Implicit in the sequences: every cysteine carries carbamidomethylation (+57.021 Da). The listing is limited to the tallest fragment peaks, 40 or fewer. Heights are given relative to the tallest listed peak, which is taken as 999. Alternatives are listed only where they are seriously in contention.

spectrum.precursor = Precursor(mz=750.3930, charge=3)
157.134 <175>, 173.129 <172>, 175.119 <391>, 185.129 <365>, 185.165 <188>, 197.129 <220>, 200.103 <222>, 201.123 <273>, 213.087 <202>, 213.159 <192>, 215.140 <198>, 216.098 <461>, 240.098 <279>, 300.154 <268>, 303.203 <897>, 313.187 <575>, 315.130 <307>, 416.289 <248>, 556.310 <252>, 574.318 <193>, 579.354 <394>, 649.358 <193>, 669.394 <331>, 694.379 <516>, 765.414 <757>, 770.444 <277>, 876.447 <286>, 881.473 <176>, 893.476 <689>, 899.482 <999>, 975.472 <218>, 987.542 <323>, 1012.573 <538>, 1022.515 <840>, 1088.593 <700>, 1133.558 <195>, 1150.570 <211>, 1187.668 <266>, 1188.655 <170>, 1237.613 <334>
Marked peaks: -
Sequence: not identified
Measured neutral mass: 2248.157 Da
Part of the spectrum fits: LAQVTSNLVENALK, charge 2, m/z 750.43; its peaks: b2 185.13, b3 313.19, y5 574.32, y9 987.54, y10 1088.59, y11 1187.67

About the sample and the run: Sample source (organism): Myxococcus xanthus DK 1622. Experimental condition: strain: DK1622 derivative. Peptides were generated by digestion with trypsin. The measurements were made on Q Exactive.